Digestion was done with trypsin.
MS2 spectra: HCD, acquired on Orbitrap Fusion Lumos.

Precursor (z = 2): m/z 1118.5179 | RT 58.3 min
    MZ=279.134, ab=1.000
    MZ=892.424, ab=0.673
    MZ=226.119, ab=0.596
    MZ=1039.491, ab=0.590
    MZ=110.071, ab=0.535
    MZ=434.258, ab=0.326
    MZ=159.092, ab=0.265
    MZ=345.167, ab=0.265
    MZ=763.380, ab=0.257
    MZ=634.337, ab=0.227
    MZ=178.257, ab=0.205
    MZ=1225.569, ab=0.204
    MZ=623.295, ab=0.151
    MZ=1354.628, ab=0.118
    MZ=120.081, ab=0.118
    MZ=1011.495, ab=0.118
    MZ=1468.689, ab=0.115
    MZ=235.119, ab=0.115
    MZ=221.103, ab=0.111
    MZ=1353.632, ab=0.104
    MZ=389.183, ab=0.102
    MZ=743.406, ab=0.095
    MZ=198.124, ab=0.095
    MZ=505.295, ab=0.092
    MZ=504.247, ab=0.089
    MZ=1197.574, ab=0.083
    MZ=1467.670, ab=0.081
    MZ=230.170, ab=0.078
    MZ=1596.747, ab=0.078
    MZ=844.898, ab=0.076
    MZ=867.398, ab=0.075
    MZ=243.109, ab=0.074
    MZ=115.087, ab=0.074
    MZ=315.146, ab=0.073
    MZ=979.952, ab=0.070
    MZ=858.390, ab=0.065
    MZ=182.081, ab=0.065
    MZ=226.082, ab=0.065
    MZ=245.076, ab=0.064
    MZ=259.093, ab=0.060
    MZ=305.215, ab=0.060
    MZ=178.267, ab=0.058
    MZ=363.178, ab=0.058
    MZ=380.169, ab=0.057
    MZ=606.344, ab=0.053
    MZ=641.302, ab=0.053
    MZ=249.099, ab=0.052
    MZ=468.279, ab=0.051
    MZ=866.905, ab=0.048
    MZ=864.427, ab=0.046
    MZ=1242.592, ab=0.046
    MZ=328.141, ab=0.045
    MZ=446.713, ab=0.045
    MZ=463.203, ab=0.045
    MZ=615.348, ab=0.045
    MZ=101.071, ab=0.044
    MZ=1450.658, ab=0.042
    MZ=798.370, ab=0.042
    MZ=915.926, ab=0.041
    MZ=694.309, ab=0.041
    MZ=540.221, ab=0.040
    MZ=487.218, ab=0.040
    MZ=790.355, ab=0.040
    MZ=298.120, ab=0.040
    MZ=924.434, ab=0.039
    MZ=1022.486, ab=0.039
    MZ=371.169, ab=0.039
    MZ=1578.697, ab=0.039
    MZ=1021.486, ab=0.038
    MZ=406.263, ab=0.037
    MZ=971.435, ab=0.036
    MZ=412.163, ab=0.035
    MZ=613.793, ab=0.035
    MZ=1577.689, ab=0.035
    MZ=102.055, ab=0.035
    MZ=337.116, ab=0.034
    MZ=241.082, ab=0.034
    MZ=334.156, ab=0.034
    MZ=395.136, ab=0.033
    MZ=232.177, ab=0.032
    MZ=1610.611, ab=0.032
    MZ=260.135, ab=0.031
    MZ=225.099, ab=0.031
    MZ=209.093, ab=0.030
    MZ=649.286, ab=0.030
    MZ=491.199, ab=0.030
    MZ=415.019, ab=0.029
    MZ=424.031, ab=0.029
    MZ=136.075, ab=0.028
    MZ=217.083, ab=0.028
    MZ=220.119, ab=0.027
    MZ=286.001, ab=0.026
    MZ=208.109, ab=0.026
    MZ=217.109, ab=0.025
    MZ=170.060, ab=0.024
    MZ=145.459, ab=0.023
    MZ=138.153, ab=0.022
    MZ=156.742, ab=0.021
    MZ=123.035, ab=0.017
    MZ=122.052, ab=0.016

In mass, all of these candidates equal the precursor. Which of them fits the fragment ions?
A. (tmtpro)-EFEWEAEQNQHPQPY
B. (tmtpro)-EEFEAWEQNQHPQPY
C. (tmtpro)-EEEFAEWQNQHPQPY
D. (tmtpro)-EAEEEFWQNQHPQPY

Candidate D.

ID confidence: 99%
Fragment matches:
* 182.081 = y1
* 279.134 = y2
* 504.247 = y4
* 641.302 = y5
* 434.258 = b1
* 505.295 = b2
* 634.337 = b3
* 763.380 = b4
* 892.424 = b5
* 1039.491 = b6
* 1225.569 = b7
* 1353.632 = b8
* 1467.670 = b9
* 866.905 = b11++
* 389.183 = y3-H2O
* 487.218 = y4-NH3
* 1021.486 = b6-H2O
* 1450.658 = b9-NH3
* 1578.697 = b10-NH3
* 858.390 = b11-NH3++
* 406.263 = a1
* 606.344 = a3
* 864.427 = a5
* 1011.495 = a6
* 1197.574 = a7
* 198.124 = internal PQ-CO
* 226.119 = internal PQ
* 235.119 = internal HP
* 241.082 = internal EE-H2O
* 243.109 = internal QN
* 259.093 = internal EE
* 315.146 = internal WQ
* 334.156 = internal FW
* 363.178 = internal QHP
* 371.169 = internal QNQ
* 380.169 = internal NQH
* 101.071 = immonium Q
* 102.055 = immonium E
* 110.071 = immonium H
* 120.081 = immonium F
* 136.075 = immonium Y
* 159.092 = immonium W
* 305.215 = intact tag
* 1022.486 = b6-H2O iso1
* 1354.628 = b8 iso1